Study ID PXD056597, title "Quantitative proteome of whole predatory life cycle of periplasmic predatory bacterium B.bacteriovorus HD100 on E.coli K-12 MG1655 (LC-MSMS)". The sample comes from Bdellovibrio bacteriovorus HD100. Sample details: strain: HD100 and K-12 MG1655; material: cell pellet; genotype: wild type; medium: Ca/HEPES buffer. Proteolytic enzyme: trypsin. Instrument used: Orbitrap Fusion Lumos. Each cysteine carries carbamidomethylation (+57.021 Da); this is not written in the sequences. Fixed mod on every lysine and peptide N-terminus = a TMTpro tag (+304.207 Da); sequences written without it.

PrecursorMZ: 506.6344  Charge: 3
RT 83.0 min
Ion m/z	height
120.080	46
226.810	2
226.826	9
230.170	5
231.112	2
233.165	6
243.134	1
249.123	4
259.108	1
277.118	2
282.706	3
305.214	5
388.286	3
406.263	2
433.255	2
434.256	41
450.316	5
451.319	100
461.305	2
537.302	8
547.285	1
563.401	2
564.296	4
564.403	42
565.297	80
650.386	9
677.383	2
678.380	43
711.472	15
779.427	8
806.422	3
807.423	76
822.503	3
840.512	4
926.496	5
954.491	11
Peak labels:
y1	451.32
y2	564.40
y2++	282.71
y3	711.47
y4	840.51
b1	434.26
b2	565.30
b3	678.38
b4	807.42
b5	954.49
y4-H2O	822.50
b2-H2O	547.29
a1	406.26
a2	537.30
a3	650.39
a4	779.43
a5	926.50
int. IE	243.13
int. EF-CO	249.12
int. EF-H2O	259.11
int. EF	277.12
imm. F	120.08
tag ion	305.21
First choice: EMIEFLK
Assignment confidence: 0.99
Molecular formula: C58[13C]14H118N10[15N]4O18S
Precursor mass error: -0.4 ppm
Share of listed intensity explained: 92%
Cleavages seen: 6 of 6
Organism: Bdellovibrio bacteriovorus
Precursor neutral mass: 1516.881 Da
Residues whose order the peaks leave open: none